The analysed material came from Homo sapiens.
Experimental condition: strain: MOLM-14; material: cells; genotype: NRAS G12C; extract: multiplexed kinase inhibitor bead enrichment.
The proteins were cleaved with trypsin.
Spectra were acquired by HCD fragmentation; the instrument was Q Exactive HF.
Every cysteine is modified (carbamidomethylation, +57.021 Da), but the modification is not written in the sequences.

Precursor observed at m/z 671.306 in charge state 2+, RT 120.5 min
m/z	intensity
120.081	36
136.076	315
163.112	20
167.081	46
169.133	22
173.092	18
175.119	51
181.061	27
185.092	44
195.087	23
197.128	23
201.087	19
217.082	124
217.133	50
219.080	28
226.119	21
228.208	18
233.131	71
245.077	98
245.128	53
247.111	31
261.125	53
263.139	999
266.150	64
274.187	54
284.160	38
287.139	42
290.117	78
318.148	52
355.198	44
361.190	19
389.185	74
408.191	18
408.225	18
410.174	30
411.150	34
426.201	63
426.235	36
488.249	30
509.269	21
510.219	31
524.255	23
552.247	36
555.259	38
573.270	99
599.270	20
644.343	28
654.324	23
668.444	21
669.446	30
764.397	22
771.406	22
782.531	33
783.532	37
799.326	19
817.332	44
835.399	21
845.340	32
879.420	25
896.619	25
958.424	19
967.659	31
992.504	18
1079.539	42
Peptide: DEPSVAAM[+15.9949]VYPF
Estimated confidence: likely
Could also be: n/a
Labelled peaks: 120.08 [F immonium], 136.08 [Y immonium], 167.08 [int(PS-H2O)], 185.09 [int(PS)], 217.08 [a2], 219.08 [int(AM[+15.9949])], 245.08 [b2], 245.13 [y2-H2O], 247.11 [int(M[+15.9949]V)], 261.13 [int(YP)], 263.14 [y2], 266.15 [int(PSV-H2O)], 284.16 [int(PSV)], 290.12 [int(AAM[+15.9949])], 318.15 [int(AM[+15.9949]V)], 355.20 [int(PSVA)], 389.19 [int(VAAM[+15.9949])], 408.19 [y3-H2O], 410.17 [int(M[+15.9949]VY)], 411.15 [b4-H2O], 426.20 [y3], 426.24 [int(PSVAA)], 510.22 [b5-H2O], 573.27 [int(PSVAAM[+15.9949])], 599.27 [b6], 799.33 [b8-H2O], 817.33 [b8]